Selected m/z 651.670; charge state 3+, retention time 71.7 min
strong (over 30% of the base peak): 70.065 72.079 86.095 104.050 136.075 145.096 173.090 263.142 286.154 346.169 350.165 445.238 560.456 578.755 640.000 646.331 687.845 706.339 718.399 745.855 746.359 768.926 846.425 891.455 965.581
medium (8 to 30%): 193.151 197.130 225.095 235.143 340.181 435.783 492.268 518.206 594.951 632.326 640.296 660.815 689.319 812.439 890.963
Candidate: VYSLIGGFC[Carbamidomethyl]GSPVNFHAK, 0.90
Modifications: carbamidomethylation on C9
Elemental formula: C90H133N23O24S
Monoisotopic mass: 1951.9615 Da
Intensity explained: 40%
Bond coverage: 6 of 17
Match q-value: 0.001
Observed mass: 1951.988 Da
Identified fragments: 812.439 y7 | 660.815 y12 2+ | 689.319 y13 2+ | 745.855 y14 2+ | 263.142 b2 | 350.165 b3 | 445.238 b4-H2O | 235.143 a2 | 70.065 imm P | 72.079 imm V | 86.095 imm L/I | 136.075 imm Y | 746.359 y14 2+ M+1

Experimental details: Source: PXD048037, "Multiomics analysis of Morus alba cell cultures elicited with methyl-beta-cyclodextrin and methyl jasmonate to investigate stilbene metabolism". The origin of the sample is Morus alba. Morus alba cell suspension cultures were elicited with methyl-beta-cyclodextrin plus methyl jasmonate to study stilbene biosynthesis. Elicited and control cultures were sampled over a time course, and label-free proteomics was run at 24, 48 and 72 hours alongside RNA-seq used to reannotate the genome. The sample: material: suspension culture cells; extract: total protein, phenol extraction, tryptic digest; treatment: control (unelicited); time: 72 h. Digestion: trypsin. Instrument: 6550 iFunnel Q-TOF LC/MS (fragmentation by CID).